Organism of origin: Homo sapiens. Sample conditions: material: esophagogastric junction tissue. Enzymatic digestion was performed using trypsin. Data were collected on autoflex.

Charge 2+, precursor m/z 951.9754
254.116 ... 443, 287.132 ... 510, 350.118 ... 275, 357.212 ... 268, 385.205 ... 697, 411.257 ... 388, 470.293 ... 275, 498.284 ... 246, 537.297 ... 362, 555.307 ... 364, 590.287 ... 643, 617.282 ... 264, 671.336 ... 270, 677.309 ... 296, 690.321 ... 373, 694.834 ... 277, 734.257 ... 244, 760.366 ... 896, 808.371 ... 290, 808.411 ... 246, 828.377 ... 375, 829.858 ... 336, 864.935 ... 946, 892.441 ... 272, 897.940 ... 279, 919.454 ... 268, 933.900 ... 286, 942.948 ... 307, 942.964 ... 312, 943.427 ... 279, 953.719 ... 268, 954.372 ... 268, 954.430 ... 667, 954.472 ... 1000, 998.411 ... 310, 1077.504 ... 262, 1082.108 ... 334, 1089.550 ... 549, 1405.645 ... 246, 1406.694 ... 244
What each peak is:
590.287: y6
1077.504: y11
1405.645: y15
864.935: y18²⁺ +PLL
385.205: b4
498.284: b5 +L
555.307: b6 +G
671.336: y7-H2O
617.282: y13-H2O²⁺
254.116: b3-H2O
537.297: b6-H2O
808.411: b9-H2O
357.212: a4
470.293: a5
942.964: precursor-H2O²⁺
411.257: internal SPLL
First choice: SSPLLGPSSTSEAVGSSSPR
Posterior probability: 90%
Mods: none
Monoisotopic mass: 1901.9330 Da
Precursor error: +1.7 ppm
Bond coverage: 6 of 19
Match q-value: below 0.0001
Peptide ends: one end was not made by the enzyme